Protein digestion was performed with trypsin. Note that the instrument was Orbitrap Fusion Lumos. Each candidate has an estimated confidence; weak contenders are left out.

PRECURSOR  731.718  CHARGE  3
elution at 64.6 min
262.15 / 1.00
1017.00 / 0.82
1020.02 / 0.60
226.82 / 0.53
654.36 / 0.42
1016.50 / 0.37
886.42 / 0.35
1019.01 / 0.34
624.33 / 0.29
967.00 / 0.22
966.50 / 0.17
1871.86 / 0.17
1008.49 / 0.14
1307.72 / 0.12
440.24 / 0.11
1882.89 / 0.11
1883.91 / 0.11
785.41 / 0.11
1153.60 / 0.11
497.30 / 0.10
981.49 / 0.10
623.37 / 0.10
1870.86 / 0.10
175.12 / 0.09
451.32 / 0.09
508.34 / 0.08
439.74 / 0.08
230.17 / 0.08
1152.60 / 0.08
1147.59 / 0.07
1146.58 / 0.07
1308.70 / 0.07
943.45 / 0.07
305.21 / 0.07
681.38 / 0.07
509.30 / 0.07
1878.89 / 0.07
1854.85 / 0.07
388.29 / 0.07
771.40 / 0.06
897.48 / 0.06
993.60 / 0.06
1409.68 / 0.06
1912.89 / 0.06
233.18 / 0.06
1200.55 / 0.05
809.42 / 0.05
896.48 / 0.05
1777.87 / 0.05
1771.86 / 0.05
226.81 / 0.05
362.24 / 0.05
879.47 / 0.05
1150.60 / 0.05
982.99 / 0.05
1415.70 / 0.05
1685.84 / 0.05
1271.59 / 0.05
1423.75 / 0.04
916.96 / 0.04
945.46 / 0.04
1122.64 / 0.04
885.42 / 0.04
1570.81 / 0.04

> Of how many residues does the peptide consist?
Number of residues: 14.

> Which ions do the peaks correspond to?
* 175.12 = y1 +R
* 262.15 = y2 +S
* 993.60 = y6
* 497.30 = y6^2
* 1122.64 = y7 +E
* 1307.72 = y9 +GQ
* 654.36 = y9^2
* 785.41 = y11^2 +FD
* 362.24 = b1 +(tmtpro)-G
* 509.30 = b2 +F
* 624.33 = b3 +D
* 771.40 = b4 +F
* 886.42 = b5 +D
* 943.45 = b6 +G
* 1200.55 = b8 +QE
* 1271.59 = b9 +A
* 966.50 = b12^2 +LK(tmtpro)D
* 305.21 = tag ion
* 967.00 = b12^2+i

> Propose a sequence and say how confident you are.
1. (tmtpro)-GFDFDGQEALK(tmtpro)DSR, 0.99

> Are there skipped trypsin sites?
1, C-terminal to K11.